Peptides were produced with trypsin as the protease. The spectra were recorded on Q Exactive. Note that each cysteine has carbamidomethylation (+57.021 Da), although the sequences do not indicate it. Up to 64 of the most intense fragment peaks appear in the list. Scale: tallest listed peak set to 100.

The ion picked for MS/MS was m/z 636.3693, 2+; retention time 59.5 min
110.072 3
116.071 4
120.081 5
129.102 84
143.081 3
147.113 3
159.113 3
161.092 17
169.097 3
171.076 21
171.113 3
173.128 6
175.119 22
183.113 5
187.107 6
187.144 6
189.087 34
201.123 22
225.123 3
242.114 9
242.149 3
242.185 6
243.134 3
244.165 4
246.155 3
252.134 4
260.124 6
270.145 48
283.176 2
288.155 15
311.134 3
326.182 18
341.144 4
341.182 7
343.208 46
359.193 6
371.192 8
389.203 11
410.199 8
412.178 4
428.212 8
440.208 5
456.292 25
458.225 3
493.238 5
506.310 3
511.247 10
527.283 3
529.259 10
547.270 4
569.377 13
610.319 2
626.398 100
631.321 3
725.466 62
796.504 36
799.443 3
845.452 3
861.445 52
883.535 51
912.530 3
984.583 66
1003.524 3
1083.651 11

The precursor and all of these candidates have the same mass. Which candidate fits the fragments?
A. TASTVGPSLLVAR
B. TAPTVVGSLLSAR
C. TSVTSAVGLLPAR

TSVTSAVGLLPAR, option C. Ion types: b and y; matched: 4 for A, 4 for B and 15 for C.

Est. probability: 0.99
Assignments:
ion	m/z
y6	626.398
y10	984.583
y7	725.466
y9	883.535
b3-H2O	270.145
y3	343.208
y8	796.504
b2	189.087
y4	456.292
y1	175.119
VT internal	201.123
b2-H2O	171.076
y3-NH3	326.182
a2	161.092
b3	288.155
y5	569.377
b4	389.203
y11	1083.651
b6-H2O	529.259
TSA-H2O internal	242.114
b4-H2O	371.192
VT-CO internal	173.128
TSA internal	260.124
VTSA internal	359.193
SV internal	187.107
VT-H2O internal	183.113
b6	547.270
b5-H2O	458.225
y2	246.155
SV-CO internal	159.113
AV internal	171.113
PA internal	169.097